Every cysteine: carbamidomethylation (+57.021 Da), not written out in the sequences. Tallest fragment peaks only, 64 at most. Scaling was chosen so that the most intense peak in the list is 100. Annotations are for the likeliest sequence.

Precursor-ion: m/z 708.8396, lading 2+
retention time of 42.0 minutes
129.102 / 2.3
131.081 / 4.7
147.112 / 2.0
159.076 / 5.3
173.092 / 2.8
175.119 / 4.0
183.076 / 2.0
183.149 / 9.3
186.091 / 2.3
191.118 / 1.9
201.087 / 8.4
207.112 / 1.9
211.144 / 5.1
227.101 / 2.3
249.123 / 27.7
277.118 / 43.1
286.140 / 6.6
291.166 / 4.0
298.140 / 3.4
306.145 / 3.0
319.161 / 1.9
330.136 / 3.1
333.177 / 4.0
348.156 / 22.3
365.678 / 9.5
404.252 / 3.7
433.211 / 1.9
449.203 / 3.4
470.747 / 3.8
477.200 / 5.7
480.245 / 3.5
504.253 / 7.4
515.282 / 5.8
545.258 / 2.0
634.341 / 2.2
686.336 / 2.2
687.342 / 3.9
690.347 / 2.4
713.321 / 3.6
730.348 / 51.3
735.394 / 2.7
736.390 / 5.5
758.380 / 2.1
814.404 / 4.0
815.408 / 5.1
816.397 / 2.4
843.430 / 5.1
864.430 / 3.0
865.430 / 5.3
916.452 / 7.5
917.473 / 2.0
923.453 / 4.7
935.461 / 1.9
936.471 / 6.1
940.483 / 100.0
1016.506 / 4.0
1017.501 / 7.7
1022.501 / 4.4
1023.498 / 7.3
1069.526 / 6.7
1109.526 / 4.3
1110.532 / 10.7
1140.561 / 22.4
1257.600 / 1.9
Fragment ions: {"int(EA-CO)": 173.092, "y1": 175.119, "int(EA-H2O)": 183.076, "int(PL-CO)": 183.149, "int(EA)": 201.087, "int(PL)": 211.144, "int(EP)": 227.101, "a2": 249.123, "b2": 277.118, "int(AEP)": 298.140, "b3": 348.156, "y6++": 365.678, "a4": 449.203, "y8++": 470.747, "b4": 477.200, "y4": 504.253, "b6": 687.342, "y6-NH3": 713.321, "y6": 730.348, "y7": 843.430, "y8-NH3": 923.453, "y8": 940.483, "y9": 1069.526, "y10": 1140.561}
Match: FEAEPLPENTNR [very strong]
Precursor mass error: -2.4 ppm; Matched intensity: 70%; Backbone bonds with an ion: 7 of 11; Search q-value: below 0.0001
Likely co-fragmented peptide: SAFSSAETTELSGK (2+, m/z 707.84): y1 147.112, b2 159.076, y3 291.166, b3 306.145, y4 404.252, y6 634.341, y8 864.430, y10 1022.501, y11 1109.526

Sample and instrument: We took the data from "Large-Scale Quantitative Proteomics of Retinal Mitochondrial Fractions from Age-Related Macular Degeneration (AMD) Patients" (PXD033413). This sample is of Homo sapiens origin. Recorded for this sample: material: retinal pigment epithelium, organelle-enriched fraction; clinical group: no AMD (Minnesota Grading System stage 1). Protein digestion was performed with trypsin. These spectra were measured on Orbitrap Fusion Lumos.